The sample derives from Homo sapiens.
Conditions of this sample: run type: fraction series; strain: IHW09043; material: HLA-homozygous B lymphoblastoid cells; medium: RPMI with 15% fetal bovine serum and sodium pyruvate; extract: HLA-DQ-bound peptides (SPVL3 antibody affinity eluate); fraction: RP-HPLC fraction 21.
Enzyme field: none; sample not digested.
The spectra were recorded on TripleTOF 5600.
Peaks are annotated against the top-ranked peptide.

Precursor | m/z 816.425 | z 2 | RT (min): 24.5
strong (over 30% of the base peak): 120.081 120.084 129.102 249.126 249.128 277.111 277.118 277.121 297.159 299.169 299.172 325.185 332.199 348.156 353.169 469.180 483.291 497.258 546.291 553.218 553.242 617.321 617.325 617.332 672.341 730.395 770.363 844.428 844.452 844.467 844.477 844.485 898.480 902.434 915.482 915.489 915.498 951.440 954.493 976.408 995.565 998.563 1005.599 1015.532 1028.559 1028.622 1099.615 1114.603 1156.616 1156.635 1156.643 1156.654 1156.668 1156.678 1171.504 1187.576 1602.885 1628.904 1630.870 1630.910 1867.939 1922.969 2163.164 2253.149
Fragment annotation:
y(3) +KAN: 332.199
y(5) +VD: 546.291
y(6) +A: 617.325
y(7) +I: 730.395
y(8) +N: 844.452
y(9) +A: 915.489
y(10) +L: 1028.559
y(11) +A: 1099.615
y(12) +G: 1156.635
b(2) +FE: 277.118
b(3) +A: 348.156
b(9): 902.434
b(10) +I: 1015.532
a(2): 249.126
internal LAN: 299.172
imm(F): 120.081
First choice: FEAQGALANIAVDKAN (99%)
Chemical formula: C71H114N20O24; Calculated mass: 1630.8315 Da; Bond coverage: 11 of 15; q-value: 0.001